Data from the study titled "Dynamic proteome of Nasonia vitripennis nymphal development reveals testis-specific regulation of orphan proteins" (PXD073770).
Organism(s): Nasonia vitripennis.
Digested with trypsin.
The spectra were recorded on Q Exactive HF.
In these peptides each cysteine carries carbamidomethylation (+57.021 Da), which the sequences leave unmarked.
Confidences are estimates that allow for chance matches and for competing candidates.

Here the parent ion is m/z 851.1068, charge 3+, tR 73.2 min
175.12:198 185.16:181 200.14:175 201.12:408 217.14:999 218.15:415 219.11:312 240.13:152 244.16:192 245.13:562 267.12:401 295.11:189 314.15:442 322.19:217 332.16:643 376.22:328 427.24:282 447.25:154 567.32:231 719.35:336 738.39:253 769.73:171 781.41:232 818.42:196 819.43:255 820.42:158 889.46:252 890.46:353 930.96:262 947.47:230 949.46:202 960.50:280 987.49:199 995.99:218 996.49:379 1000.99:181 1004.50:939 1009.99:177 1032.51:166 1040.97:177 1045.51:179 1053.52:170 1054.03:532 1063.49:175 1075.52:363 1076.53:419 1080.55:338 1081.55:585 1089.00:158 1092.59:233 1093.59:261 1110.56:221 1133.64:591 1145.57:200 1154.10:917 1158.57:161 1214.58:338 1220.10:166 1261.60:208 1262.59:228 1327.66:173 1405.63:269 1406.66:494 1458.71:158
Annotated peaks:
200.14 → y2-H2O
201.12 → y2-NH3
217.14 → a2
218.15 → y2
245.13 → b2
314.15 → b3-H2O
332.16 → b3
376.22 → y4
427.24 → b4-H2O
447.25 → y5
769.73 → y21(3+)
820.42 → y8
890.46 → y16(2+)
930.96 → b16(2+)
947.47 → y17(2+)
949.46 → y9
987.49 → b17-H2O(2+)
995.99 → y18-NH3(2+)
996.49 → b17(2+)
1004.50 → y18(2+)
1045.51 → y19-NH3(2+)
1054.03 → y19(2+)
1110.56 → y20(2+)
1145.57 → y21-NH3(2+)
1154.10 → y21(2+)
1158.57 → b21-H2O(2+)
1214.58 → y11
1327.66 → y12
Proposed peptides:
1. LMSLVNNTTHLIHQEEMLASAKA (prob. 99%)
Modifications: none
Formula: C109H183N31O35S2
Precursor error: +2.0 ppm
Intensity explained: 52%
Backbone bonds with an ion: 15 of 22
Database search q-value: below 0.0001
From protein: PCI domain-containing protein (100115111, A0A7M7G9N7)
Residues: 431-453
Taxon: Nasonia vitripennis
Measured neutral mass: 2550.299 Da
Stretches of unproven order: L1-M2, T8-L11, H13-Q14, S20-A21, K22-A23
Likely interfering peptide: YMGSWDAAVNSLEEK, charge 2, m/z 850.39; its peaks: b2 295.11, y6 719.35, y7 818.42, y8 889.46, y9 960.50, y10 1075.52, y11 1261.60